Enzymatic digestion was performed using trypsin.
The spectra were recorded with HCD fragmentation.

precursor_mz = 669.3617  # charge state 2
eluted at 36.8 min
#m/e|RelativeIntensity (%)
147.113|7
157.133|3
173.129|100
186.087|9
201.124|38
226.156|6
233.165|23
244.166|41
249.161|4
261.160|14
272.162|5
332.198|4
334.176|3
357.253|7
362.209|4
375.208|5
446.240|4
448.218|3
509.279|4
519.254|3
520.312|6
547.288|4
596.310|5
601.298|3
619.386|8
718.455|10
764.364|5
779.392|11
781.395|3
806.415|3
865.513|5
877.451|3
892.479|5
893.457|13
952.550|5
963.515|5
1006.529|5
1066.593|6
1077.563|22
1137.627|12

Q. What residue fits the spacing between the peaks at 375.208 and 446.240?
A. The gap amounts to 71.032; the matching residue is alanine (A) at residue mass 71.037.

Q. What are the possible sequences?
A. IFNAIFEQIDK [99%]

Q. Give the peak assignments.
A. y1 +K at 147.113; y6 at 779.392; y7 +I at 892.479; y8 +A at 963.515; y9 +N at 1077.563; b2 +IF at 261.160; b3 +N at 375.208; b4 +A at 446.240; a2 at 233.165; AIF internal at 332.198

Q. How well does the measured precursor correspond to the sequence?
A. That is an error of +4.6 ppm, since the calculated m/z is 669.3586.

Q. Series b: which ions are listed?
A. b2, b3 and b4.